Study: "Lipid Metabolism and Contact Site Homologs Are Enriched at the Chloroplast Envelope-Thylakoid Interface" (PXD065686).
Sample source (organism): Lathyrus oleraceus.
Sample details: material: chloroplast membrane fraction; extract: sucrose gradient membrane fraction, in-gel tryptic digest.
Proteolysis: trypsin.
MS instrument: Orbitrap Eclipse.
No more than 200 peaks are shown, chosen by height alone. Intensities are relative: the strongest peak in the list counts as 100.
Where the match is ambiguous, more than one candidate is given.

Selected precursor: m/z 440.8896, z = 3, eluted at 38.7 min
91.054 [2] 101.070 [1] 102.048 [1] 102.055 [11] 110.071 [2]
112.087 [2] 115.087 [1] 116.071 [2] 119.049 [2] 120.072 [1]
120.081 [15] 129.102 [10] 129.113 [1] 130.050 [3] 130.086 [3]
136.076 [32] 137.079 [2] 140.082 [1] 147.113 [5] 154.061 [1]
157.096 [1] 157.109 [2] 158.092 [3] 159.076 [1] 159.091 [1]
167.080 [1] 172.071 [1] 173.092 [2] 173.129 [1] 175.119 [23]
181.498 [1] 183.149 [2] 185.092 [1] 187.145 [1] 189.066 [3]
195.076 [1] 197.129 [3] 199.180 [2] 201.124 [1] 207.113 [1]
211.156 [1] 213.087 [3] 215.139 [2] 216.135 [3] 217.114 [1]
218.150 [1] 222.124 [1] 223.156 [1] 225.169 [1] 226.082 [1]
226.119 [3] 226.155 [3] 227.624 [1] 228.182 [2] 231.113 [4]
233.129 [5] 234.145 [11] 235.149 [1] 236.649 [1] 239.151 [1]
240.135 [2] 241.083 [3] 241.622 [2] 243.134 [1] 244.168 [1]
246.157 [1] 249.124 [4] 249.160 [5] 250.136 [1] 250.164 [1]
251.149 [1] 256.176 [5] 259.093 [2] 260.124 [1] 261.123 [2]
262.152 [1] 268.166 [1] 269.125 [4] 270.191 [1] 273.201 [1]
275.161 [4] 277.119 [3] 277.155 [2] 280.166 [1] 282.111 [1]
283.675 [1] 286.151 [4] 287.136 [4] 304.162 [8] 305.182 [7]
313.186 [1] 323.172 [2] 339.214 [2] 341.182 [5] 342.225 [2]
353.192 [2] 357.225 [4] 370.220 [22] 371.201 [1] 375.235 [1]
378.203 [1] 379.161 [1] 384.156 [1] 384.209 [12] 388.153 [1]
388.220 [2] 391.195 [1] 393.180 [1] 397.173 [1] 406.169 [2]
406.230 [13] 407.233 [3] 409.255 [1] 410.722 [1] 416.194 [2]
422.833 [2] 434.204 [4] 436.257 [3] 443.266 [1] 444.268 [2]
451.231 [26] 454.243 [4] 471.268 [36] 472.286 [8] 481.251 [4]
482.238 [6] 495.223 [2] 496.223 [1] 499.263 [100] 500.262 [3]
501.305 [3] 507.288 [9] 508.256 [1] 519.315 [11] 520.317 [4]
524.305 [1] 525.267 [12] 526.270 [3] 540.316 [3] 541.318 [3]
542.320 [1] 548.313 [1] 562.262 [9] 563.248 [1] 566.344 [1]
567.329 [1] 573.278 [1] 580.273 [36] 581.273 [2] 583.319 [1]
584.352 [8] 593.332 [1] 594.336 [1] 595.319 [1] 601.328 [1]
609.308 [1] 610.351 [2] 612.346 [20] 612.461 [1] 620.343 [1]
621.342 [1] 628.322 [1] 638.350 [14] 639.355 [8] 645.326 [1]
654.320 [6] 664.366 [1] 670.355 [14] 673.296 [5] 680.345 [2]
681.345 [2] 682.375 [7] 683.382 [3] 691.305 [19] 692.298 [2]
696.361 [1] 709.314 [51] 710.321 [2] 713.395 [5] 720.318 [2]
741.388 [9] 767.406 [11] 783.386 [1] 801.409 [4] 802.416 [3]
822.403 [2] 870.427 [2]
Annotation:
175.119: y_1+
304.162: y_2+
451.231: y_3+
226.119: y_3++
580.273: y_4+
709.314: y_5+
822.403: y_6+
256.176: b_2+
370.220: b_3+
499.263: b_4+
250.136: b_4++
612.346: b_5+
741.388: b_6+
371.201: b_6++
870.427: b_7+
157.109: y_1-H2O+
158.092: y_1-NH3+
286.151: y_2-H2O+
287.136: y_2-NH3+
434.204: y_3-NH3+
217.114: y_3-H2O++
562.262: y_4-H2O+
563.248: y_4-NH3+
691.305: y_5-H2O+
239.151: b_2-NH3+
120.081: b_2-NH3++
353.192: b_3-NH3+
481.251: b_4-H2O+
482.238: b_4-NH3+
241.622: b_4-NH3++
594.336: b_5-H2O+
595.319: b_5-NH3+
129.113: a_1+
228.182: a_2+
342.225: a_3+
471.268: a_4+
584.352: a_5+
713.395: a_6+
215.139: int EL-CO
241.083: int EE-H2O
243.134: int EL
249.124: int EF-CO
259.093: int EE
277.119: int EF
102.055: imm(E)
112.087: imm(R-NH3)
500.262: b_4+ isotope
581.273: y_4+ isotope
710.321: y_5+ isotope
Candidate sequences:
  RVNELEEFER [99%]
Elemental formula: C56H89N17O20 | Precursor error: -0.0 ppm | Explained intensity: 54% | Bond coverage: 8 of 9 | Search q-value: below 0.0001 | Protein match: Inactive ATP-dependent zinc metalloprotease FTSHI 4 (KIW84_051984, A0A9D4WMH4) | Position in protein: 85-94 | Precursor neutral mass: 1319.647 Da | Order not shown by the fragments: R1-V2